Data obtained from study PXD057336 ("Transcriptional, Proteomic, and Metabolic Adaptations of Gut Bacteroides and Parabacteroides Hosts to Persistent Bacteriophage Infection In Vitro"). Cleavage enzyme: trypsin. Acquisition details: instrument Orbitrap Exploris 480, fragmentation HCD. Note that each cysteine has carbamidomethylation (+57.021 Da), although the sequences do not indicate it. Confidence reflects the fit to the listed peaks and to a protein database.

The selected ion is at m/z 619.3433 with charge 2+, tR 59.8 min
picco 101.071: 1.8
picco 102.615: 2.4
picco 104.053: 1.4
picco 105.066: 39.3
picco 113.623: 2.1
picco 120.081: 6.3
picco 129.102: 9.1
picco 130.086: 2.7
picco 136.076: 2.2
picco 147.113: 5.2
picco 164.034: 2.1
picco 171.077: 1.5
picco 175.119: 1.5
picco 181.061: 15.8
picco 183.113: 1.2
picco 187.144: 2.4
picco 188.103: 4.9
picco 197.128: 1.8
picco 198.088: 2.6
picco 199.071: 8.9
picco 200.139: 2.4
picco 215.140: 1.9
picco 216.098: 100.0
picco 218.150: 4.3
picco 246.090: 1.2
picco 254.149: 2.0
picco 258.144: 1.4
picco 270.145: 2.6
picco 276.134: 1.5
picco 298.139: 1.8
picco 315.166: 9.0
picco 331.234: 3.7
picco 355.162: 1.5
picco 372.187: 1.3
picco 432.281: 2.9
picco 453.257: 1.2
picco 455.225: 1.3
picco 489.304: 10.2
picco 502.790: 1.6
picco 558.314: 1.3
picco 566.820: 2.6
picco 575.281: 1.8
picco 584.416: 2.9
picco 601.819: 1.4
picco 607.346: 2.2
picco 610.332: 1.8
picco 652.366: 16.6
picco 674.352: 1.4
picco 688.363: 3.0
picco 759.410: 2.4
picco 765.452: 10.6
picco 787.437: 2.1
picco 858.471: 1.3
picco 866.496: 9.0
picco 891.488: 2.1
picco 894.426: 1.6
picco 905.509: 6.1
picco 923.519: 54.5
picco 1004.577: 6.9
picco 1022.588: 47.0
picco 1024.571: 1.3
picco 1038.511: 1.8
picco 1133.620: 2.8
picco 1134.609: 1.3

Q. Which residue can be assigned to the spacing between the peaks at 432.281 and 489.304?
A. Delta = 57.023; match: glycine (G) (residue mass 57.021).

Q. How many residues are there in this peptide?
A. Residue count: 12.

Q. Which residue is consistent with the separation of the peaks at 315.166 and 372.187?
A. Gap 57.021: glycine (G), residue mass 57.021.

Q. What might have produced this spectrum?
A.
- SQVGTLYGTLAK | confident

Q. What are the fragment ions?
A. immonium Q = 101.071 | y(1)-H2O = 129.102 | y(1)-NH3 = 130.086 | immonium Y = 136.076 | y(1) = 147.113 | internal-TL-CO = 187.144 | a(2) = 188.103 | internal-TL-H2O = 197.128 | b(2)-H2O = 198.088 | b(2)-NH3 = 199.071 | y(2)-H2O = 200.139 | internal-TL = 215.140 | b(2) = 216.098 | y(2) = 218.150 | internal-VGT = 258.144 | b(3)-NH3 = 298.139 | b(3) = 315.166 | y(3) = 331.234 | b(4)-NH3 = 355.162 | b(4) = 372.187 | y(4) = 432.281 | y(9)-H2O++ = 453.257 | b(5)-H2O = 455.225 | y(5) = 489.304 | y(10)-H2O++ = 502.790 | y(11)-H2O++ = 566.820 | precursor-H2O++ = 610.332 | y(6) = 652.366 | y(7) = 765.452 | y(8) = 866.496 | y(9)-H2O = 905.509 | y(9) = 923.519 | y(10)-H2O = 1004.577 | y(10) = 1022.588 | y(11)-NH3 = 1133.620

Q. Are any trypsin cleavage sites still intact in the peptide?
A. It has none.

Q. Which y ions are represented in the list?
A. y1, y2, y3, y4, y5, y6, y7, y8, y9 and y10.

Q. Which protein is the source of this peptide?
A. NifU homolog involved in Fe-S cluster formation (BT_0174, Q8ABD6, Bacteroides thetaiotaomicron), residues 149 to 160; the same sequence is also encoded elsewhere (other genes: 5).

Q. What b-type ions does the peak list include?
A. b2, b3 and b4.